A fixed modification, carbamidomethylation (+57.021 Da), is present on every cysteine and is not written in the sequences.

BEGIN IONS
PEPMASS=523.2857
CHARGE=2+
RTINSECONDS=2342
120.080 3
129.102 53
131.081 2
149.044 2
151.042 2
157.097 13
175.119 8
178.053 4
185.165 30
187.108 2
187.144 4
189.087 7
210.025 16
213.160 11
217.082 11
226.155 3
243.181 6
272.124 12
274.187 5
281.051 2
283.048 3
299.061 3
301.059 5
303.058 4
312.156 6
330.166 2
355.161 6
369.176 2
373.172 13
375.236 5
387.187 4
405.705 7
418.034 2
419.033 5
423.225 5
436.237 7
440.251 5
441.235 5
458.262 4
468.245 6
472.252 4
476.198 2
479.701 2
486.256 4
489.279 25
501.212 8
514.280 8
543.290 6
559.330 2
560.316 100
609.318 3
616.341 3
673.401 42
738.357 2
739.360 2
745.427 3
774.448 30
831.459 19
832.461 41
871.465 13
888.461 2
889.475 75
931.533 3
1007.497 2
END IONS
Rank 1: GVDTLANTVR, probability 99%
Chemical formula: C43H76N14O16; Precursor mass error: +0.5 ppm; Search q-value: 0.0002; Protein: Chaperonin GroEL (groEL, Q3ZYW8); Location: 18-27; Protein's organism: Dehalococcoides mccartyi; Neutral mass: 1044.557 Da; Stretches of unproven order: G1-V2
Ions assigned: {"y5": 560.316, "y8": 889.475, "a2": 129.102, "y6": 673.401, "y7": 774.448, "y4": 489.279, "b4": 373.172, "b2": 157.097, "b3": 272.124, "DT internal": 217.082, "y1": 175.119, "precursor-H2O(2+)": 514.280, "DT-CO internal": 189.087, "y8-H2O(2+)": 436.237, "b5-H2O": 468.245, "DTL-H2O internal": 312.156, "b4-H2O": 355.161, "y5-NH3": 543.290, "y2": 274.187, "y3": 375.236, "a5": 458.262, "b5": 486.256, "y4-NH3": 472.252, "DTL internal": 330.166}

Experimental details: Source organism: Dehalococcoides mccartyi CBDB1. The study examines how the proteome and the lysine acetylome of the organohalide-respiring bacterium Dehalococcoides mccartyi strain CBDB1 change across growth phases when it grows on 1,2,3-trichlorobenzene. Triplicate cultures were harvested in exponential and stationary phase. A second experiment also covered the inoculum and a control culture without electron acceptor, alongside transcript quantification of reductive dehalogenase genes. Sample details: strain: CBDB1; material: cells; medium: carbonate-buffered synthetic medium with acetate, hydrogen and 1,2,3-trichlorobenzene. Cleaved with trypsin.